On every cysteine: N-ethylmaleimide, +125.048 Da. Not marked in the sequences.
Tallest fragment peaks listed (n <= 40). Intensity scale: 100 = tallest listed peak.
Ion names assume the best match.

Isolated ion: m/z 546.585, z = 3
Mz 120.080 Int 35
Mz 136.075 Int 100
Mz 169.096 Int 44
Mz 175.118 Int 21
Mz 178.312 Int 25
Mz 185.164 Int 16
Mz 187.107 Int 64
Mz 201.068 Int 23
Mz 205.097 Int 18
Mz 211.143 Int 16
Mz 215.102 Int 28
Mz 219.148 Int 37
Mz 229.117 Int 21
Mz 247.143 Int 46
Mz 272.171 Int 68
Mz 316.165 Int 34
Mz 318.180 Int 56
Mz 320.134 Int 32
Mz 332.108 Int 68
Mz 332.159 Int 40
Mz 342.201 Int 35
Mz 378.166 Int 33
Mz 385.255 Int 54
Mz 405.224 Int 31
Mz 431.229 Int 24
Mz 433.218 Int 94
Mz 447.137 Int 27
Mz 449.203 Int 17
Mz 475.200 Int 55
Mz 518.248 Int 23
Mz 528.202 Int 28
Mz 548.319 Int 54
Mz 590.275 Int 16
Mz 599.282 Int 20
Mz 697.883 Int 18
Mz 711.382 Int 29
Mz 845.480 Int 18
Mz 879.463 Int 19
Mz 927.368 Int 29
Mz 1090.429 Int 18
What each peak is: 136.08 imm Y, 175.12 y1, 187.11 a2, 215.10 b2, 272.17 y2, 385.26 y3, 431.23 internal PLYG, 548.32 y4, 590.28 y9-H2O^2, 599.28 y9^2, 711.38 y5, 927.37 b8, 1090.43 b9
Call: DVEPLYGEYYLPR plus an aluminium ion in place of three protons (+23.958 Da), site not determined
Reliability: fairly high
Neutral mass: 1636.733 Da

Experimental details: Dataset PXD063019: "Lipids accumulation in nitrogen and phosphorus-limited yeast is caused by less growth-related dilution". Species listed for the study: Yarrowia lipolytica and Rhodotorula toruloides. Recorded for this sample: strain: IFO0880; material: cells; method: label-free data-dependent acquisition, Orbitrap Fusion Lumos. Cleavage enzyme: trypsin. The technique used to fragment the peptides was HCD.